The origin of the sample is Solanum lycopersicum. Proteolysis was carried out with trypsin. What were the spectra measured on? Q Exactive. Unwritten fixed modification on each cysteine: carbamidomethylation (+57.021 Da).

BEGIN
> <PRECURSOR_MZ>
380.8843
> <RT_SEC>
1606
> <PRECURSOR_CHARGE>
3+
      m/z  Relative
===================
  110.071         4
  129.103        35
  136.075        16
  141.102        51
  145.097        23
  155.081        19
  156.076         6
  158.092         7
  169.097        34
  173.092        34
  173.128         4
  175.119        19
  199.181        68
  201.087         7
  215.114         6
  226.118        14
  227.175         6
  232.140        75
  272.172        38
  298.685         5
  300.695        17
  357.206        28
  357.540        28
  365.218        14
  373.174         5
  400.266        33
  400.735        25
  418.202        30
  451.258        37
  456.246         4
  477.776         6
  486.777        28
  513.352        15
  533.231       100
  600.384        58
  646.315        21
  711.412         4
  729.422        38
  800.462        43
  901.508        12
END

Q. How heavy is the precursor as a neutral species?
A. 1139.631 Da, where the mass equals 3 times (m/z − 1.00728).

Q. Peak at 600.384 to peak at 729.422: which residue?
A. The distance between the peaks is 129.038, which fits the residue mass of glutamate (E), 129.043.

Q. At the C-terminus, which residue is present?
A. Arginine, written R.

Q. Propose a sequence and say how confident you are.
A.
  APATAESIKPR, 0.99

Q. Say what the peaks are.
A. 600.38 y5; 141.10 a2; 800.46 y7; 272.17 y2; 729.42 y6; 451.26 y8^2+; 169.10 b2; 173.09 internal AT; 400.27 y3; 486.78 y9^2+; 357.54 y10^3+ iso1; 357.21 y10^3+; 400.74 y7^2+; 145.10 internal AT-CO; 175.12 y1; 155.08 internal AT-H2O; 300.70 y5^2+; 513.35 y4; 365.22 y6^2+; 901.51 y8; 158.09 y1-NH3; 201.09 internal AE; 477.78 y9-H2O^2+; 373.17 internal ATAE; 711.41 y6-H2O